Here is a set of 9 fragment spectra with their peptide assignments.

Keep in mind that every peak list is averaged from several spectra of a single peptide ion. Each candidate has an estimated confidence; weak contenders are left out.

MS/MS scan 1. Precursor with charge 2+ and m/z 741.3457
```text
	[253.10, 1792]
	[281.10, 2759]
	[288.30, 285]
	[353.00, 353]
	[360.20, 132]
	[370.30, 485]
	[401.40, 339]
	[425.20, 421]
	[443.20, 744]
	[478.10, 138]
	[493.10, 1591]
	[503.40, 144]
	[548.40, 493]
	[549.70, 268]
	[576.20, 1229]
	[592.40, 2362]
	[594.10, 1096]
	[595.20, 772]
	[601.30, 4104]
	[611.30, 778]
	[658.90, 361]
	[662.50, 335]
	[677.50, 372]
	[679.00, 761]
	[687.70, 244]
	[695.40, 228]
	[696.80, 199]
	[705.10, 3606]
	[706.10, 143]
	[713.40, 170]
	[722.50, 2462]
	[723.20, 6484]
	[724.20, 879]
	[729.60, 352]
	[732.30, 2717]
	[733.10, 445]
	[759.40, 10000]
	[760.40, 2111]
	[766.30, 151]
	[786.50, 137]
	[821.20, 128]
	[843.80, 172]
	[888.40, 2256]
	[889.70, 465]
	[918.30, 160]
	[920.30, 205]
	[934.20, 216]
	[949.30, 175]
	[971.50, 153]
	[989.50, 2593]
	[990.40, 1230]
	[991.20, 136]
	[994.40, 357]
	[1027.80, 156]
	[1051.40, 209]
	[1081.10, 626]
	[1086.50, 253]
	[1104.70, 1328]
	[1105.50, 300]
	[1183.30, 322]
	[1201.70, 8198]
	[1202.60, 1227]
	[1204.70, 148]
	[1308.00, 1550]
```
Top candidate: C[Pyro-carbamidomethyl]HPDTEPNFLLR, probability 99%
Modifications: cyclised carbamidomethylation on C1
Matched intensity: 80%
Protein match: Putative monoglyceride lipase (mgl1, O94305)
Protein's organism: Schizosaccharomyces pombe
Peak assignments:
- a2+, 253.10
- b2+, 281.10
- y2+, 288.30
- y3+, 401.40
- b4+, 493.10
- y4+, 548.40
- b5-H2O+, 576.20
- y10-H2O++, 592.40
- b5+, 594.10
- y10++, 601.30
- y5+, 662.50
- b6-H2O+, 705.10
- b6-H2O+ isotope, 706.10
- b6+, 723.20
- b6+ isotope, 724.20
- p-H2O++, 732.30
- y6+, 759.40
- y6+ isotope, 760.40
- y7+, 888.40
- b8+, 934.20
- y8+, 989.50
- y8+ isotope, 990.40
- y9-H2O+, 1086.50
- y9+, 1104.70
- y9+ isotope, 1105.50
- y10+, 1201.70
- y10+ isotope, 1202.60

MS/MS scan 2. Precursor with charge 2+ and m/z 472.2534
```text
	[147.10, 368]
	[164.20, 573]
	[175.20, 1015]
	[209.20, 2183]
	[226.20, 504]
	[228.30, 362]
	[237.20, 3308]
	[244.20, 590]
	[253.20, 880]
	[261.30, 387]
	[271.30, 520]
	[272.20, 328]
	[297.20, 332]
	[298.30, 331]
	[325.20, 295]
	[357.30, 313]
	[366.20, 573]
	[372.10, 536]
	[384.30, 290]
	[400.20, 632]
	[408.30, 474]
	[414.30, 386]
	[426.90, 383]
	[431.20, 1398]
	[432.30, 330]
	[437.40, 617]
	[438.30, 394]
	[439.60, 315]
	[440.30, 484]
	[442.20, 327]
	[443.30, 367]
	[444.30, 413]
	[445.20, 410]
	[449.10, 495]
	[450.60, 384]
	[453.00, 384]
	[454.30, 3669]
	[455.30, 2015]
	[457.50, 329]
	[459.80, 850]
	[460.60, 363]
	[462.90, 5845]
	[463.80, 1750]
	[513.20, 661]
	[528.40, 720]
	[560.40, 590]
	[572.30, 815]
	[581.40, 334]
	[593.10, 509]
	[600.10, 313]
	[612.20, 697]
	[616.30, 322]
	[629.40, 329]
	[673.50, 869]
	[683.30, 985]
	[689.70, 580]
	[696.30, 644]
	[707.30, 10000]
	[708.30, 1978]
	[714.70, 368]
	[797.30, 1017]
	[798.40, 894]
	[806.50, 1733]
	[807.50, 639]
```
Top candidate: HVFEVANK, probability 99%
Modifications: none
Matched intensity: 52%
Protein match: Protein kinase C-like 1 (pck1, P36582)
Protein's organism: Schizosaccharomyces pombe
Peak assignments:
- y1+, 147.10
- a2+, 209.20
- b2+, 237.20
- b3-H2O+, 366.20
- b3+, 384.30
- y4+, 431.20
- y4+ isotope, 432.30
- p-H2O++, 462.90
- b4+, 513.20
- b5+, 612.20
- b6+, 683.30
- y6+, 707.30
- y6+ isotope, 708.30
- b7+, 797.30
- y7+, 806.50
- y7+ isotope, 807.50

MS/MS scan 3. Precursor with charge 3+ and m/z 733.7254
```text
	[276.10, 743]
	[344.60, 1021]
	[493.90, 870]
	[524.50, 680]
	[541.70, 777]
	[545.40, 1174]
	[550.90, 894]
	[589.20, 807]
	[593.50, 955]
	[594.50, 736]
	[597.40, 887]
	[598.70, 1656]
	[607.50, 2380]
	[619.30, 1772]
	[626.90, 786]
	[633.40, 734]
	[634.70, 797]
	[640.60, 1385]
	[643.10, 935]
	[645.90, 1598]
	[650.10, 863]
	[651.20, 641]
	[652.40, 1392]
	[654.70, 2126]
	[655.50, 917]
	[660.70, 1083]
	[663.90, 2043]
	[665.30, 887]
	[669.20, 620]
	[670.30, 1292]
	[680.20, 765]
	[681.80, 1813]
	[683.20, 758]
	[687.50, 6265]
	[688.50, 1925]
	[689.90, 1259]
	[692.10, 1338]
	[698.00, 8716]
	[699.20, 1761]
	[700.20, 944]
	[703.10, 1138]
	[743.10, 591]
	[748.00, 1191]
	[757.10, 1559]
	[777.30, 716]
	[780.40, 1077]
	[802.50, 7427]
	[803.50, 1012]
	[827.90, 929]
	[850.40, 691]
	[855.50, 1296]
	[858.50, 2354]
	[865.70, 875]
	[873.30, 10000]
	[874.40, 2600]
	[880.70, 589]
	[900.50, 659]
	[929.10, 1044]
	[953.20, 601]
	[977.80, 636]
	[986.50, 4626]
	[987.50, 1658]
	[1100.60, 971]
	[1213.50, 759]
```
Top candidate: DKETASLINQLIADPVNTTR, probability 90%
Modifications: none
Matched intensity: 50%
Protein match: Proteasomal ubiquitin receptor ADRM1 homolog rpn1302 (rpn1302, Q9USM1)
Protein's organism: Schizosaccharomyces pombe
Peak assignments:
- y2+, 276.10
- y9++, 493.90
- b5+, 545.40
- b11++, 607.50
- b12++, 663.90
- y6-NH3+, 670.30
- y6+, 687.50
- y6+ isotope, 688.50
- b14-H2O++, 748.00
- b14++, 757.10
- y7+, 802.50
- y7+ isotope, 803.50
- y15++, 827.90
- b8+, 858.50
- y8+, 873.30
- y8+ isotope, 874.40
- y9+, 986.50
- y9+ isotope, 987.50
- b10+, 1100.60
- b11+, 1213.50

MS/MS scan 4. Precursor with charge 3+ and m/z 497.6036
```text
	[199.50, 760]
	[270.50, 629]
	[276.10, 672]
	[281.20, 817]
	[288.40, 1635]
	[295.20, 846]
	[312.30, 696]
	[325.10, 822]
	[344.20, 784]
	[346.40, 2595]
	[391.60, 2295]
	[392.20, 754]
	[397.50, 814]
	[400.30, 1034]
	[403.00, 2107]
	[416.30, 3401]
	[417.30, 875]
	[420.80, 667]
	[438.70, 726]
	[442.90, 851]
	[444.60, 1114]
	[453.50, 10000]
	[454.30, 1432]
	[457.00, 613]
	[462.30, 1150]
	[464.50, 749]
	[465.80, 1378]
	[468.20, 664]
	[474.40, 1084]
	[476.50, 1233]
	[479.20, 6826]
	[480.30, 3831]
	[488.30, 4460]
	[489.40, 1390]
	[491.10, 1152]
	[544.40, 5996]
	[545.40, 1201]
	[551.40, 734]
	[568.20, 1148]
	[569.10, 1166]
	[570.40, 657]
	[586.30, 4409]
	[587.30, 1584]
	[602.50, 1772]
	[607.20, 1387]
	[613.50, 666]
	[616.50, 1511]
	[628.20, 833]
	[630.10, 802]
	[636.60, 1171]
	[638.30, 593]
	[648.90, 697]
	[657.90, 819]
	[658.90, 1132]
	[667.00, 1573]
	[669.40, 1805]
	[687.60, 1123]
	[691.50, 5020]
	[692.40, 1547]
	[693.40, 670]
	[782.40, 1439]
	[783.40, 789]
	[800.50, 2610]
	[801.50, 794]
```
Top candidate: ASENALTLFQQLR, probability 99%
Modifications: none
Matched intensity: 48%
Protein match: Phosphatidylinositol 4-kinase stt4 (stt4, Q9USR3)
Protein's organism: Schizosaccharomyces pombe
Peak assignments:
- y2+, 288.40
- b7++, 344.20
- y5++, 346.40
- y6++, 403.00
- y3+, 416.30
- y3+ isotope, 417.30
- y7++, 453.50
- b9++, 474.40
- y4+, 544.40
- b6+, 586.30
- b6+ isotope, 587.30
- b11++ or y10++, 602.50
- b12++, 658.90
- y11++, 667.00
- b7-H2O+, 669.40
- y5+, 691.50
- y5+ isotope, 692.40
- b8+, 800.50
- b8+ isotope, 801.50

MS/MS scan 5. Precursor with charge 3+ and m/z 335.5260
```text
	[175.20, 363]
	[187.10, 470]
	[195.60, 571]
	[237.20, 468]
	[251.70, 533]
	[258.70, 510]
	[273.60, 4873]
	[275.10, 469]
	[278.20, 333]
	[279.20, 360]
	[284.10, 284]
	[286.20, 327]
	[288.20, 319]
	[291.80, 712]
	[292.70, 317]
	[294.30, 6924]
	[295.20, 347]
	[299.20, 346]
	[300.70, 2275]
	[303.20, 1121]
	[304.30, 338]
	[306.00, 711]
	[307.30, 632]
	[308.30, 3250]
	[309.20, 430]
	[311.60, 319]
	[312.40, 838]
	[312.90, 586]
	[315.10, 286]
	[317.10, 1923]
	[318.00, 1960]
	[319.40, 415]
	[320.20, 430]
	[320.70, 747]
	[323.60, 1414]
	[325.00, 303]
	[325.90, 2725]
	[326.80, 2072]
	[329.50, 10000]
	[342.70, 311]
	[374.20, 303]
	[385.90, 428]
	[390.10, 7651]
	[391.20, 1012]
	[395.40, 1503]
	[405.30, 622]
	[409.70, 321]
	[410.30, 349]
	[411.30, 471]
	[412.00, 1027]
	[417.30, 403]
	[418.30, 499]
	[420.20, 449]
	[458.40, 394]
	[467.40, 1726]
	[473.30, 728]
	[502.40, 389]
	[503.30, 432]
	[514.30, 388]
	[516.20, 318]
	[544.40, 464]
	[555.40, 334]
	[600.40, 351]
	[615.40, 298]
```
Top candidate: APHVPLSQR, probability 99%
Modifications: none
Matched intensity: 40%
Protein match: Malic acid transport protein (mae1, P50537)
Protein's organism: Schizosaccharomyces pombe
Peak assignments:
- y5++, 300.70
- y2+, 303.20
- b6++, 308.30
- p-H2O+++, 329.50
- y3+, 390.10
- y3+ isotope, 391.20
- b4+, 405.30
- y8++, 467.40
- y4+, 503.30
- y5+, 600.40
- b6+, 615.40

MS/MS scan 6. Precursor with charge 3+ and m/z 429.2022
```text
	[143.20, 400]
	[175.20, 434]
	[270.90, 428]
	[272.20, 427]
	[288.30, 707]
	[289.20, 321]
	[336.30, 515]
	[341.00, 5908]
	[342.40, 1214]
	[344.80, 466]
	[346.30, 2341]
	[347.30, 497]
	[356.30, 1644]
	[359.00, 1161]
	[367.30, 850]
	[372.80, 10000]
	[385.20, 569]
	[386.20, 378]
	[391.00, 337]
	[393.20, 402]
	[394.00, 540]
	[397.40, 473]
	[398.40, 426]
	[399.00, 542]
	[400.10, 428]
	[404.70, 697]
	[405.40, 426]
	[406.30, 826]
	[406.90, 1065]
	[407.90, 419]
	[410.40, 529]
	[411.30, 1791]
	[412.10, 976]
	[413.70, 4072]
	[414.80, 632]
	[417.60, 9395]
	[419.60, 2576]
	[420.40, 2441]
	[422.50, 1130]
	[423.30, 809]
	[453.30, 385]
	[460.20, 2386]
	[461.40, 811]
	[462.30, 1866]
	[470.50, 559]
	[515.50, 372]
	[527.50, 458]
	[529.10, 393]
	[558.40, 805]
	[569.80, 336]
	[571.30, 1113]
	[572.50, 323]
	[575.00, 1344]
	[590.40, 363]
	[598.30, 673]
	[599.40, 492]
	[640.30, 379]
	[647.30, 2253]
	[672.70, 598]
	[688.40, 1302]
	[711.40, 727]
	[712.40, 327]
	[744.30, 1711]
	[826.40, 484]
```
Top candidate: APHYELDNGNR, probability 99%
Modifications: none
Matched intensity: 20%
Protein match: SAGA complex/transcription factor TFIID complex subunit Taf12 (taf12, O13722)
Protein's organism: Schizosaccharomyces pombe
Peak assignments:
- y1+, 175.20
- y6++, 344.80
- y3+, 346.30
- b6++, 356.30
- b7++, 413.70
- y4+, 460.20
- y4+ isotope, 461.40
- b5+, 598.30
- y6+, 688.40
- b6+, 711.40
- b6+ isotope, 712.40
- b7+, 826.40

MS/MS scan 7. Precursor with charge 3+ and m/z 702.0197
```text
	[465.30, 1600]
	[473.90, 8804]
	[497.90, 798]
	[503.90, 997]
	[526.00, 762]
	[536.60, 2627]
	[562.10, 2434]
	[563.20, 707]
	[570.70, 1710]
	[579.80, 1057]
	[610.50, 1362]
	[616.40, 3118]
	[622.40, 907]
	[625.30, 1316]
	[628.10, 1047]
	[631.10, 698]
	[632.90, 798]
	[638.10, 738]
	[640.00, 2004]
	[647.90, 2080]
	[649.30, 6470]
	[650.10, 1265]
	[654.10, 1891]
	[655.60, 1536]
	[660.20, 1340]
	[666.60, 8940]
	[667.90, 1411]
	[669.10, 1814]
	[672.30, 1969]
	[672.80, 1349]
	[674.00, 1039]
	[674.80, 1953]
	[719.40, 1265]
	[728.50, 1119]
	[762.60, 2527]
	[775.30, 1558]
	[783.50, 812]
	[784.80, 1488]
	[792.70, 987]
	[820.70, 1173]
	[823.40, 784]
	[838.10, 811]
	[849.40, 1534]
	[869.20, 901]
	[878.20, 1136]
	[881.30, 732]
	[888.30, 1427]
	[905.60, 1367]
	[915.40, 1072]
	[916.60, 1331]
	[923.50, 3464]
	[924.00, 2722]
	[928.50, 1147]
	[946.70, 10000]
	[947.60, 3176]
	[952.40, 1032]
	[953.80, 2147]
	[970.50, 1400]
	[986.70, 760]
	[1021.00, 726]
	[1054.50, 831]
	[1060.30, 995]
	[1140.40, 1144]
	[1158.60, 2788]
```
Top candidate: EEPEKEVESTPSILQNFK, probability 90%
Modifications: none
Matched intensity: 38%
Protein match: Lon protease homolog, mitochondrial (pim1, Q09769)
Protein's organism: Schizosaccharomyces pombe
Peak assignments:
- y8++, 473.90
- b10++, 579.80
- y16+++, 616.40
- y5+, 649.30
- b13++, 728.50
- y6+, 762.60
- b7-H2O+, 823.40
- y7+ or b15++, 849.40
- y16++, 923.50
- y8+, 946.70
- y8+ isotope, 947.60
- b8+, 970.50
- b10+, 1158.60

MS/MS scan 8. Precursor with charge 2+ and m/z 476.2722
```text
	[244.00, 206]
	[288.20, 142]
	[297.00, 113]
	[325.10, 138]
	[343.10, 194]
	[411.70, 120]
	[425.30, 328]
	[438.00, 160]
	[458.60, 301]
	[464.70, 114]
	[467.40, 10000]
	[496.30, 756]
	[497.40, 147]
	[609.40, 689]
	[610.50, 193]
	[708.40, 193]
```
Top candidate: ENVIAHLR, probability 99%
Modifications: none
Matched intensity: 90%
Protein match: Pyridoxal reductase (plr1, O14295)
Protein's organism: Schizosaccharomyces pombe
Peak assignments:
- b2+, 244.00
- y2+, 288.20
- y3+, 425.30
- p-H2O++, 467.40
- y4+, 496.30
- y4+ isotope, 497.40
- y5+, 609.40
- y5+ isotope, 610.50

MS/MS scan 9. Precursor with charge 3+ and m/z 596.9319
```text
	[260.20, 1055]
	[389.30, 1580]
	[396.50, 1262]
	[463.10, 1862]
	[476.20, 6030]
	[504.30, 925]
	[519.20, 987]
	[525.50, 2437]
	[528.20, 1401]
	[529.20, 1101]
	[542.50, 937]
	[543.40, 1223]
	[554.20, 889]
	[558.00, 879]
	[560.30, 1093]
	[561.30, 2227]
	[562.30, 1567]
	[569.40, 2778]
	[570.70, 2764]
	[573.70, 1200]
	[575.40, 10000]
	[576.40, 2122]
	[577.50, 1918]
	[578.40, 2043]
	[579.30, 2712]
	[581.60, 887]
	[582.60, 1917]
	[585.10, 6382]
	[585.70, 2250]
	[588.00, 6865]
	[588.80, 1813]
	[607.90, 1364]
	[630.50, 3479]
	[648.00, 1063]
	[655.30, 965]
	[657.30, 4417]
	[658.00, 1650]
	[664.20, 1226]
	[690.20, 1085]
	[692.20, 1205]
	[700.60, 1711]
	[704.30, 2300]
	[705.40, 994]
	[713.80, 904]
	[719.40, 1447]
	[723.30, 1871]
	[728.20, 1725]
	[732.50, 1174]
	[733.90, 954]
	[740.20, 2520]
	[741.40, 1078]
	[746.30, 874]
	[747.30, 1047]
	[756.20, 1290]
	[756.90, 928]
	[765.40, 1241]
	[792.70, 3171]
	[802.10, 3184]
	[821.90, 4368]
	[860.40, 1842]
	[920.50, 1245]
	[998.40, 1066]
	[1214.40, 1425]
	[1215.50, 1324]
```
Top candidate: GEFENYEESEVSEIK, probability 99%
Modifications: none
Matched intensity: 43%
Protein match: Farnesyl pyrophosphate synthase (fps1, O14230)
Protein's organism: Schizosaccharomyces pombe
Peak assignments:
- y2+, 260.20
- y3+, 389.30
- b4+, 463.10
- y4+, 476.20
- y9++, 525.50
- b9++, 543.40
- y5+, 575.40
- y5+ isotope, 576.40
- b10++, 607.90
- b11++, 657.30
- y11++, 664.20
- y6+, 704.30
- y6+ isotope, 705.40
- y12++, 728.20
- b6+, 740.20
- b13-H2O++, 756.20
- b13++, 765.40
- y13++, 802.10
- b14++, 821.90
- y8+, 920.50
- b8+, 998.40
- b10+, 1214.40
- b10+ isotope, 1215.50

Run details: Derived from Schizosaccharomyces pombe. Fragmentation was carried out by CID. Fragment masses are of low resolution, good to about 0.5 m/z.